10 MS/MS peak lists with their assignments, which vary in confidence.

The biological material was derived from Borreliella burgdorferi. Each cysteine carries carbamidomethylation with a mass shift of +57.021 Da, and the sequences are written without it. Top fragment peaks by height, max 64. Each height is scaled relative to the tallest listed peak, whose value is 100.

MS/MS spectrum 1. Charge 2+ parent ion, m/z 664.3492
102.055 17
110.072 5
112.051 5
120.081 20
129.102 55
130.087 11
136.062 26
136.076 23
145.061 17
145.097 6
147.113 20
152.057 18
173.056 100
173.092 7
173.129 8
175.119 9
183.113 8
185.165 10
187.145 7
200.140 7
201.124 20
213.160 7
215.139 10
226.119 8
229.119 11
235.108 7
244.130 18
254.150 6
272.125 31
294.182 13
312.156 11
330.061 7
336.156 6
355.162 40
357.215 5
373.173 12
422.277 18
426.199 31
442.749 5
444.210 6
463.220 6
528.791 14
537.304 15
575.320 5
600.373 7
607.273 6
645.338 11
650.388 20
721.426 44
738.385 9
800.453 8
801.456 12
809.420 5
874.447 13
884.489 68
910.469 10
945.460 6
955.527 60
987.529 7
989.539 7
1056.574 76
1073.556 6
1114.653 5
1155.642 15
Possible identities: not identified
Neutral mass: 1326.684 Da

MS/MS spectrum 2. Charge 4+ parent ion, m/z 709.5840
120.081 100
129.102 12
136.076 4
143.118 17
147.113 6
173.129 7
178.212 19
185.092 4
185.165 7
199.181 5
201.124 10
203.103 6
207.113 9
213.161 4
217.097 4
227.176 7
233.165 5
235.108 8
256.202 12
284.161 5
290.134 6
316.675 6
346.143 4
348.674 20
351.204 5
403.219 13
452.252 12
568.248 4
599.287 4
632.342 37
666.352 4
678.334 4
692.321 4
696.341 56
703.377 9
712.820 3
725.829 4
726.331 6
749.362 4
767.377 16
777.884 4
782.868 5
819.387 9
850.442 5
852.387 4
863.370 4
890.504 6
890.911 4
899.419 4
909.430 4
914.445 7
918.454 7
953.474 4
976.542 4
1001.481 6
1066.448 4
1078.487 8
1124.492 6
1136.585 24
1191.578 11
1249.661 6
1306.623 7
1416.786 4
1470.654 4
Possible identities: no confident match
Neutral mass: 2834.307 Da

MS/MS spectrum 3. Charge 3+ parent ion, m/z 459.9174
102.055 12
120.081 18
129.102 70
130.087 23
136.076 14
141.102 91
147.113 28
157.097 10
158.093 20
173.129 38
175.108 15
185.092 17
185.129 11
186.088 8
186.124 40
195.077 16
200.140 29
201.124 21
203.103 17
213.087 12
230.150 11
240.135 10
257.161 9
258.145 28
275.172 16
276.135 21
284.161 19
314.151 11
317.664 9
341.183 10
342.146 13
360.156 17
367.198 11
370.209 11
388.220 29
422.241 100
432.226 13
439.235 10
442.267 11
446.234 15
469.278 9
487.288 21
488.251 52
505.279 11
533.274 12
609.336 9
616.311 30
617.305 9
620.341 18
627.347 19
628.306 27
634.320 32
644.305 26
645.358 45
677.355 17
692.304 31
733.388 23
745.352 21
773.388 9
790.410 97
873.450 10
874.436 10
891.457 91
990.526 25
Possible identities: unidentified
Neutral mass: 1376.730 Da

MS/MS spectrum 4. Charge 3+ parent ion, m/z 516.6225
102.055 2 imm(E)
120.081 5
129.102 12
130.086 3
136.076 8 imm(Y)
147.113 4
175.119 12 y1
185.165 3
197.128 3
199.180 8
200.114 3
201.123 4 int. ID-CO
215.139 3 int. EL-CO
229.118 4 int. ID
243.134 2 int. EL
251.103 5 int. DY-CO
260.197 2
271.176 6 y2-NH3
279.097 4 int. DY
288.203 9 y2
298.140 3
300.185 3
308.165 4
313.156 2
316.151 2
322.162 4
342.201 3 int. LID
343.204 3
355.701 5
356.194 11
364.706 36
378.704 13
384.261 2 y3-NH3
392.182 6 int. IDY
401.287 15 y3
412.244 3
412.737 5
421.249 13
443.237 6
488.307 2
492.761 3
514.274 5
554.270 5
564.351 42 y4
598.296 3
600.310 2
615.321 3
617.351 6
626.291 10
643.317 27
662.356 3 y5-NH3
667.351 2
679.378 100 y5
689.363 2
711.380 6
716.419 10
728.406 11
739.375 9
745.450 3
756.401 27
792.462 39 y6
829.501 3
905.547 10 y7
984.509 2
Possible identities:
* [+42.0106]-RKDAELIDYLIR picked at isotope +1 (prob. 0.90)
Formula: C69H115N19O21 | Bonds covered: 7 of 11 | Neutral mass: 1546.846 Da (M+1 peak) | Order not shown by the fragments: R1-E5

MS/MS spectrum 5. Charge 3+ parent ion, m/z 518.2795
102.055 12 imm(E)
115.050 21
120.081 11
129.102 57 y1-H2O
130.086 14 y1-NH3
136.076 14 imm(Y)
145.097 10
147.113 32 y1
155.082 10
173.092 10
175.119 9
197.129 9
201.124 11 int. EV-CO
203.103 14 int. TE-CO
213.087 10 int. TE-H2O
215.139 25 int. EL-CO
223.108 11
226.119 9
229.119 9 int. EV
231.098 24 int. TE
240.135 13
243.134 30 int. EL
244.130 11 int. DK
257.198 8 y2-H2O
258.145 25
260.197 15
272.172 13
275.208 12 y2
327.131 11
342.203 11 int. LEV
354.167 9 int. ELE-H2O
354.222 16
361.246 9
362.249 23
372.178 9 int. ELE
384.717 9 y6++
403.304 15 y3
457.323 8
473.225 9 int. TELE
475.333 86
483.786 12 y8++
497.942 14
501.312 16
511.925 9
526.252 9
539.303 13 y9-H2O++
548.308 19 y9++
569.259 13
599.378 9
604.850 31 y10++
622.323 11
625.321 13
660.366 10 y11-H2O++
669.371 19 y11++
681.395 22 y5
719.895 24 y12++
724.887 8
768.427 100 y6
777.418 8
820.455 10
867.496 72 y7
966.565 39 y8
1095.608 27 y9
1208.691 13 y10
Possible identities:
* [+42.0106]-ATELEVVSYDKKK picked at isotope +1 (prob. 0.99)
Formula: C69H114N16O24 | Bonds covered: 11 of 12 | Neutral mass: 1551.817 Da (M+1 peak) | Order not shown by the fragments: Y9-D10

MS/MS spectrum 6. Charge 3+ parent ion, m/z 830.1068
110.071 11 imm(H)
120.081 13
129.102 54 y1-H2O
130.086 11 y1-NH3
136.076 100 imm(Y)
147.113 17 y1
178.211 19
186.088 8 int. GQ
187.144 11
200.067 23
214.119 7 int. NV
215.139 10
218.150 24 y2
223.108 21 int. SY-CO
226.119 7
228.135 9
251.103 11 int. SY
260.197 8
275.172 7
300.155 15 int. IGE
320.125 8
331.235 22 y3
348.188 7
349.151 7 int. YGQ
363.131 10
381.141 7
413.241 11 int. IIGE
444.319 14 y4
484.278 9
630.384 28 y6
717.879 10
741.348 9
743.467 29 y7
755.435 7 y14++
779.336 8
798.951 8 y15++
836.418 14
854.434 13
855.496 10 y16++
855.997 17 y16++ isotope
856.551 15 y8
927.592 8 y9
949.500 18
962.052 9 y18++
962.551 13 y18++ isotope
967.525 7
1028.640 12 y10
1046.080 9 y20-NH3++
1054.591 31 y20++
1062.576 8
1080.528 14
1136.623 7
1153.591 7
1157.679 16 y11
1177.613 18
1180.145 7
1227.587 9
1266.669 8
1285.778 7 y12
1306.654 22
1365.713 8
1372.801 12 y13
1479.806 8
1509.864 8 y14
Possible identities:
* [+42.0106]-SSYGQNVLSHSKETAIIGEILAK picked at isotope +1 (prob. 0.70)
* [+42.0106]-SSYGQN[+0.9840]VLSHSKETAIIGEILAK (prob. 0.15)
Deamidation and a 13C precursor both add about 1 Da.
Neutral mass: 2487.299 Da (M+1 peak)

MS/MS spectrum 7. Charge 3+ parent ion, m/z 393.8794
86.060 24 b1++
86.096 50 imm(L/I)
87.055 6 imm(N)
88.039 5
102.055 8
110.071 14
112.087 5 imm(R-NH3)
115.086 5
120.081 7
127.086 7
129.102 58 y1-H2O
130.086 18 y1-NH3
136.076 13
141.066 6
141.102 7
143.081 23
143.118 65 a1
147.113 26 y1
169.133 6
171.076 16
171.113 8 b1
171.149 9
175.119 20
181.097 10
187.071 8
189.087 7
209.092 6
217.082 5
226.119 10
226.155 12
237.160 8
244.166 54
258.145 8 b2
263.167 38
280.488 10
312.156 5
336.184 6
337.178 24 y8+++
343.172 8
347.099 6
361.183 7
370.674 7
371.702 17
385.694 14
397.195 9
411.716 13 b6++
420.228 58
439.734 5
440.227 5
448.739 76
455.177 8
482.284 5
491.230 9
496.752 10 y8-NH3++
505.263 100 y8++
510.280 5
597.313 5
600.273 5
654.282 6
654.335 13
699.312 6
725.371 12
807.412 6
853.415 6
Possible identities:
* [+42.0106]-KSLRS[+79.9663]KPNK (prob. 0.65)
* [+42.0106]-KSLRS[+79.9663]KNPK (prob. 0.20)
* [+42.0106]-KS[+79.9663]LRSKPNK (prob. 0.05)
Neutral mass: 1178.616 Da

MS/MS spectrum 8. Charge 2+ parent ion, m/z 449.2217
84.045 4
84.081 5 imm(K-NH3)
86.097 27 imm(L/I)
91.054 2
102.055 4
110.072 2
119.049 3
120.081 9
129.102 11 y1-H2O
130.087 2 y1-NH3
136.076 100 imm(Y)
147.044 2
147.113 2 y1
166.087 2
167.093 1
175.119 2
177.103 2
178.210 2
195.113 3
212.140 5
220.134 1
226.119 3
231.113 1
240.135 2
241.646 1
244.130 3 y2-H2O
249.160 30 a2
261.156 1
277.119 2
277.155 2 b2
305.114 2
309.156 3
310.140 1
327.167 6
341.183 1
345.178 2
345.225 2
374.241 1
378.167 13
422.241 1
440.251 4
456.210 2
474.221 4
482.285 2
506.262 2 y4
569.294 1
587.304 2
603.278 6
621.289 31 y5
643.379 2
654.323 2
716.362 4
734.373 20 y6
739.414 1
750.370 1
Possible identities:
* YLN[+0.9840]MLN[+0.9840]K (prob. 0.99)
Formula: C40H64N8O13S | Bonds covered: 4 of 6 | Neutral mass: 896.429 Da | Order not shown by the fragments: M4-N6

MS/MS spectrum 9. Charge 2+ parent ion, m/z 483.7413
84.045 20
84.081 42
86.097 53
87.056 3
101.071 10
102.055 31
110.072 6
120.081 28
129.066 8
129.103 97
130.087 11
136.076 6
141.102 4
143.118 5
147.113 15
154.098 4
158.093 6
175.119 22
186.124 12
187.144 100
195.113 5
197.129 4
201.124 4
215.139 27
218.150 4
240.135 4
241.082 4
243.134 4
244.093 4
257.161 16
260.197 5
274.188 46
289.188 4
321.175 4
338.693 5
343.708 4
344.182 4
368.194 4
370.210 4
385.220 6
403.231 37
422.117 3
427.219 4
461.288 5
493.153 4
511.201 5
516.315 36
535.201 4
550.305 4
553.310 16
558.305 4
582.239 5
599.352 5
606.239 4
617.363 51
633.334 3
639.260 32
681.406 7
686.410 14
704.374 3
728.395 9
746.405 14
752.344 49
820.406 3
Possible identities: not identified
Neutral mass: 965.468 Da

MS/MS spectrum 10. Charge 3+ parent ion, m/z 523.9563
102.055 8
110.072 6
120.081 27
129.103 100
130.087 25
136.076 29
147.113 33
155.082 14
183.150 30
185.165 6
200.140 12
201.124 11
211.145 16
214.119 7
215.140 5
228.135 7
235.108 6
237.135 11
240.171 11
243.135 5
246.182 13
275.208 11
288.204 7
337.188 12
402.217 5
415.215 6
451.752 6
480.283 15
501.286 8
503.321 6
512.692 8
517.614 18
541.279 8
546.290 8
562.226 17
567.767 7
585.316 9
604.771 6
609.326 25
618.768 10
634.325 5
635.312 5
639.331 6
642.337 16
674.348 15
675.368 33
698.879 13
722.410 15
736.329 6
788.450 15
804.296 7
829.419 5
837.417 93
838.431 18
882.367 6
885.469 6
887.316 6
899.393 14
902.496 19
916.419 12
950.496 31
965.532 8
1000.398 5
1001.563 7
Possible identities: unknown
Neutral mass: 1568.847 Da